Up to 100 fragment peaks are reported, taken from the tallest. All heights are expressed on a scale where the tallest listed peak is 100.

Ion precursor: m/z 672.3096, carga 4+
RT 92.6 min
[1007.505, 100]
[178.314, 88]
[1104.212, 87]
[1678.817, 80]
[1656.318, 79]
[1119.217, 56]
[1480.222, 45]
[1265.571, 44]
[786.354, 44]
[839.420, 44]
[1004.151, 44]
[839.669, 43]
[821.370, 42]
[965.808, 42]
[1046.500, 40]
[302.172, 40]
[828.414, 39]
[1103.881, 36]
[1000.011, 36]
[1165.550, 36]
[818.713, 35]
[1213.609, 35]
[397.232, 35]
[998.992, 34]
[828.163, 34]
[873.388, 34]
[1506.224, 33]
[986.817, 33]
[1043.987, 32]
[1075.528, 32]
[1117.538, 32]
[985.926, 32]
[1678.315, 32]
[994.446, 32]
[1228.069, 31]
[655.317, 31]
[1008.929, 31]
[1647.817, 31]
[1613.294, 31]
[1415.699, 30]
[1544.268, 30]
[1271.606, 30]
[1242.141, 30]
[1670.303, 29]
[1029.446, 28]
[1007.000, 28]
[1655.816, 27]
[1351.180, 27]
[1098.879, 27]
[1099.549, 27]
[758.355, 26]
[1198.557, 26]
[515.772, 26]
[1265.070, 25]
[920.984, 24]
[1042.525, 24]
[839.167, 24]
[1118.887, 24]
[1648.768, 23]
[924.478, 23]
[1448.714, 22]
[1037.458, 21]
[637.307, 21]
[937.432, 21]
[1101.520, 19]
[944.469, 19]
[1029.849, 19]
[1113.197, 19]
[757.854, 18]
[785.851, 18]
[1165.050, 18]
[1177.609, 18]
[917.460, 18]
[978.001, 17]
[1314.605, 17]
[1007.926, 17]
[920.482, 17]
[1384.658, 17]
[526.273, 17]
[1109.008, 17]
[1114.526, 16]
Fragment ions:
y17^2: 1037.458
z12^2: 785.851
z13^2: 821.370
z16^2: 985.926
z17^2: 1029.446
z21^3: 818.713
c9: 917.460
c10: 1046.500
c11: 1117.538
c18^2: 1008.929
c22^2: 1265.070
c22^2 M+1: 1265.571
Plausible peptides: {"TDVPLSSAEEAEC(cam)HWADTELNRR": "fairly high, 90%"}
Formula: C111H172N34O42S
Calculated monoisotopic mass: 2685.2089 Da
Taxon: Homo sapiens
Neutral mass: 2685.209 Da

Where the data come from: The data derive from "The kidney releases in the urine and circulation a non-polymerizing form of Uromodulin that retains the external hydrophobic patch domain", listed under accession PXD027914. The sample was obtained from Homo sapiens. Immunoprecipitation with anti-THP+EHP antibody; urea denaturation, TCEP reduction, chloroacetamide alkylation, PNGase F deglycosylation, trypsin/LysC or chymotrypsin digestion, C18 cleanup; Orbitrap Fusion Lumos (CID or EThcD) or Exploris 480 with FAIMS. Conditions of this sample: method: Orbitrap Fusion Lumos, trypsin digest, EThcD. The proteins underwent trypsin digestion. These are EThcD spectra.